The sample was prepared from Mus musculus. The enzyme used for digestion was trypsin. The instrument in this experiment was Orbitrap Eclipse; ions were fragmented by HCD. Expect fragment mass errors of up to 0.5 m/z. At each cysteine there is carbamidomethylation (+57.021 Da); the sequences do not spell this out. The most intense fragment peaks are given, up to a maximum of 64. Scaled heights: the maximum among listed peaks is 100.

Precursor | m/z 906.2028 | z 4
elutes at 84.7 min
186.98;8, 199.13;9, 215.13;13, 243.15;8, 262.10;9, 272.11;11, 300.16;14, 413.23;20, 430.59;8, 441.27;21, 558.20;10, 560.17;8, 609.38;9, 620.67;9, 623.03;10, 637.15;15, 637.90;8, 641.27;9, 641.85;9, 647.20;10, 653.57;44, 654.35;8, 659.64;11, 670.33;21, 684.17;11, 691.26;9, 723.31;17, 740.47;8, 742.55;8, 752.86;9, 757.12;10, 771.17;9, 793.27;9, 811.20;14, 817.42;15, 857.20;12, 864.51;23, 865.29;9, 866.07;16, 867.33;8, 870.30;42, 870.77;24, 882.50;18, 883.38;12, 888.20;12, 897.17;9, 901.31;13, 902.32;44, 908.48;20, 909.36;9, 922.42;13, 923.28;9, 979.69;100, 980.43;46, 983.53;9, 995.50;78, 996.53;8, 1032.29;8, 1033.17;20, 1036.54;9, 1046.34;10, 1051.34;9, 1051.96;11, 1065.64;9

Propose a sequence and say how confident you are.
ELGEETEIIPTLEPLPPHEVPGHQSVFMNEPR [99%]

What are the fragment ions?
215.13 [a2 or b4²⁺] | 243.15 [b2] | 272.11 [y2] | 300.16 [b3] | 558.20 [b5] | 623.03 [y10²⁺] | 641.27 [b6-H2O] | 653.57 [y17³⁺] | 793.27 [y6] | 870.30 [y23³⁺] | 901.31 [b8] | 979.69 [y17²⁺ or y8]